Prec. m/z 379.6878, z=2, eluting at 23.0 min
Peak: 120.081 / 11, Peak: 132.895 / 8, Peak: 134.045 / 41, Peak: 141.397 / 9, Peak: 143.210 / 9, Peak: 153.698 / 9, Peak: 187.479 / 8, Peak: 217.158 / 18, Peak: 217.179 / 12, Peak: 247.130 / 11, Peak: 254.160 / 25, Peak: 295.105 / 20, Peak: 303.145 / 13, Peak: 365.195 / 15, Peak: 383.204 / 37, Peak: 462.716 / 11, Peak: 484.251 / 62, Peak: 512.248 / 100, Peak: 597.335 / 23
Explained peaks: no ion series assigned
Peptide: no peptide assigned
Measured neutral mass: 757.361 Da

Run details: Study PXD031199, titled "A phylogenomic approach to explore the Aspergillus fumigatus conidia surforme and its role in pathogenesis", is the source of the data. Conditions of this sample: material: conidial surface peptides (trypsin shaving); medium: potato dextrose agar. Protease for the digest: trypsin. Mass spectrometer used: Q Exactive HF.